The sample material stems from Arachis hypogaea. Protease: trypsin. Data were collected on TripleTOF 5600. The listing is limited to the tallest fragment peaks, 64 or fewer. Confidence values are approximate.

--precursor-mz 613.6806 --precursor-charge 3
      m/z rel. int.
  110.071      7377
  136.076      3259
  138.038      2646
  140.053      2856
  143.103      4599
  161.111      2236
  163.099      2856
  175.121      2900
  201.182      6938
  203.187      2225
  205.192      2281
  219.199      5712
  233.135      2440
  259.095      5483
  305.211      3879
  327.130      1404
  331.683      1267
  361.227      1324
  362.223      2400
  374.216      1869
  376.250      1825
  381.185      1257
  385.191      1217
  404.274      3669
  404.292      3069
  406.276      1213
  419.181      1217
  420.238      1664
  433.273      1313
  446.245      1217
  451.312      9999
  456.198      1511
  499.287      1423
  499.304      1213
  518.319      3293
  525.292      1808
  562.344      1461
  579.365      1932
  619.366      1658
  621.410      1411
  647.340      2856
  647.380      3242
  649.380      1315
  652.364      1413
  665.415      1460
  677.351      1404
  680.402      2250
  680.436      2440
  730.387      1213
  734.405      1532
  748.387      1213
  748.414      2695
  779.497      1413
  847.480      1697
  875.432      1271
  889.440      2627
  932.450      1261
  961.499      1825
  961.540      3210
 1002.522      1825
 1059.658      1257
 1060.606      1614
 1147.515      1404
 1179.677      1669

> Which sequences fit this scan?
  [iTRAQ8plex]-VNETVNVVTQK[iTRAQ8plex] - 0.99

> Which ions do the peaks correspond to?
y1+ +K[iTRAQ8plex] 451.312, y2+ +Q 579.365, y3+ +T 680.436, y4+ +V 779.497, b1+ +[iTRAQ8plex]-V 404.274, b2+ +N 518.319, b3+ +E 647.380, b4+ +T 748.414, b5+ +V 847.480, b6+ +N 961.540, b7+ +V 1060.606, y2-NH3+ 562.344, y9-H2O++ 652.364, b4-H2O+ 730.387, a3+ 619.366, cleaved tag 305.211

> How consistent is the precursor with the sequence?
With a calculated m/z of 613.6980, the error comes to -28.4 ppm.

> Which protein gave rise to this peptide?
Arf-GAP domain-containing protein (Ahy_B06g081989, A0A444YMM3), residues 303 to 313; the same sequence is also encoded elsewhere (other genes: 1).

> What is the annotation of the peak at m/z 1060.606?
m/z 1060.606 corresponds to b7+, i.e. the first 7 residues (VNETVNV), charge 1+.